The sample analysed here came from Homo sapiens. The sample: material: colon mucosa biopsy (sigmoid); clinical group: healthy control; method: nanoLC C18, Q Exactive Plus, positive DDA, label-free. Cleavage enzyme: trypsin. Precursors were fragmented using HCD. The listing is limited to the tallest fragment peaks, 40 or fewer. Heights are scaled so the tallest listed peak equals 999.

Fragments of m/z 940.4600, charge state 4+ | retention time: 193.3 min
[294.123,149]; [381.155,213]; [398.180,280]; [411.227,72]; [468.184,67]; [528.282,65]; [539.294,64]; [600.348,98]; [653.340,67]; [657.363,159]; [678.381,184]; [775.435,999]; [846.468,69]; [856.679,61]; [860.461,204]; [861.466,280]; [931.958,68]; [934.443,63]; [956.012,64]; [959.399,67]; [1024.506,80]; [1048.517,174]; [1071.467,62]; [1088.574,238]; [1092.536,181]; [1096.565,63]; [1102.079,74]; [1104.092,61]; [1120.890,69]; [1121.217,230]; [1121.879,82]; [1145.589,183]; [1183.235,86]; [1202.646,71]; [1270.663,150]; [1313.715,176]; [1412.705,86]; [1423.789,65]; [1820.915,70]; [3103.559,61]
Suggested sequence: NPWSMDENLMHISYEAGILENPKNQAPPGLYTK with an M+1 precursor (prob. 85%); another sequence or form (prob. 15%)
PTMs: none
Calculated mass: 3756.7916 Da
Intensity explained: 60%
Protein's organism: Homo sapiens
Observed mass: 3757.811 Da (M+1 peak)
Residues whose order the peaks leave open: N1-W3, S4-M10, H11-I12, Y14-E15, A16-N21, P22-K23, N24-Q25, P28-L30, Y31-K33
Assignments:
b3-NH3 381.155
b3 398.180
y3 411.227
b4-NH3 468.184
int(PPGLY) 528.282
int(PKNQA) 539.294
y12^2 657.363
y6 678.381
y7 775.435
y8 846.468
y18^2 956.012
y10 1088.574
y20^2 1102.079
y30^3 1120.890
y30^3 iso1 1121.217
y21^2 1145.589
y23^2 1270.663
y12 1313.715